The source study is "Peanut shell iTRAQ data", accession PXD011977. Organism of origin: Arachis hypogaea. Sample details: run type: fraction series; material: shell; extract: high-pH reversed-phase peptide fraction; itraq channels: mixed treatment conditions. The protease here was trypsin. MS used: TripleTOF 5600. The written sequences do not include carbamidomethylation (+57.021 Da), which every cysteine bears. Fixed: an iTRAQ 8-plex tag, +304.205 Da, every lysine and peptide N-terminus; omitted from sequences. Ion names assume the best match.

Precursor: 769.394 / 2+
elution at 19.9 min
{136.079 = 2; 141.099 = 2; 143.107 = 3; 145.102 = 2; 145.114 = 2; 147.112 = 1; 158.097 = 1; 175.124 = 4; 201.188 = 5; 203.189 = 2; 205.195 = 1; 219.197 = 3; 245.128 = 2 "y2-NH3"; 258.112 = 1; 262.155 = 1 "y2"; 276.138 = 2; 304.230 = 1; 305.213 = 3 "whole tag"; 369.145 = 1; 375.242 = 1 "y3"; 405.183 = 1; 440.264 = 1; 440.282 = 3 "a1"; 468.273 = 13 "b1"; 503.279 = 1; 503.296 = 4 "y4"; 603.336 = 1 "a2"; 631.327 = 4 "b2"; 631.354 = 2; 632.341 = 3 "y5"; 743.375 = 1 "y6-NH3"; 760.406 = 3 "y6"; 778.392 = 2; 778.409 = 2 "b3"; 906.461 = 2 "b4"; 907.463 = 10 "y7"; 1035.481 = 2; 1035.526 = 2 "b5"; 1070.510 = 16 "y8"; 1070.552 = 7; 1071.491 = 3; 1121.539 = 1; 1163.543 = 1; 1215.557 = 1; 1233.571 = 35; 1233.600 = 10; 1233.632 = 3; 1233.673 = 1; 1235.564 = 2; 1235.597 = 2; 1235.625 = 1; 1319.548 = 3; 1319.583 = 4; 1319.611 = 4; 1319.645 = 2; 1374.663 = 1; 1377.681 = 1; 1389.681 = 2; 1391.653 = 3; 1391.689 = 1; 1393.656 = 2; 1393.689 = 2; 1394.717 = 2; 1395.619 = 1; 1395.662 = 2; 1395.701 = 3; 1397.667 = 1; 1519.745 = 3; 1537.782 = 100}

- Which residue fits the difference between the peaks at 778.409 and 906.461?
  The peaks are 128.052 apart, matching glutamine (Q) with residue mass 128.059.

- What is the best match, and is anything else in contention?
  YYFQEQLSR
Confidence: almost certain